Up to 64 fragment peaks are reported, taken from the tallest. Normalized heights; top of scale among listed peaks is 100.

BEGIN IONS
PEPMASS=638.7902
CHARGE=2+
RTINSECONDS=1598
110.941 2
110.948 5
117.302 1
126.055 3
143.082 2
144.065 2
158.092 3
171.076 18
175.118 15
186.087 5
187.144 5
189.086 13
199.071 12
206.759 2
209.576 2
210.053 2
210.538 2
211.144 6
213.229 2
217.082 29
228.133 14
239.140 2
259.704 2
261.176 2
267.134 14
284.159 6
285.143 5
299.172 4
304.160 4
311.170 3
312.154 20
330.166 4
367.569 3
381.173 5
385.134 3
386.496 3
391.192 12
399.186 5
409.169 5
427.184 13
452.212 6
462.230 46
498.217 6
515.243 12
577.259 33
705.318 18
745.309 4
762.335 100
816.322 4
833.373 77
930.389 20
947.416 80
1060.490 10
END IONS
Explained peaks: 175.118: y1 +R | 304.160: y2 +E | 391.192: y3 +S | 462.230: y4 +A | 577.259: y5 +D | 705.318: y6 +Q | 762.335: y7 +G | 833.373: y8 +A | 947.416: y9 +N | 1060.490: y10 +L | 217.082: b2 +N[Deamidated]T | 330.166: b3 +L | 515.243: b5 +NA | 158.092: y1-NH3 | 745.309: y7-NH3 | 930.389: y9-NH3 | 199.071: b2-H2O | 312.154: b3-H2O | 427.184: b4-NH3 | 498.217: b5-NH3 | 189.086: a2 | 186.087: int(NA) | 228.133: int(LN) | 299.172: int(LNA)
Leading candidate: N[Deamidated]TLNAGQDASER
Chance of being right: 99%
Modified residues: deamidation on N1; Monoisotopic mass: 1275.5691 Da; Precursor error: -2.6 ppm; Matched intensity: 82%; Source protein: Transmembrane protein 171 (TMEM171, Q8WVE6); Residues: 187-198; Species: Homo sapiens; Neutral mass: 1275.566 Da

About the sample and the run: The sample was obtained from Homo sapiens. Digestion protease: trypsin. Fragmentation type: HCD.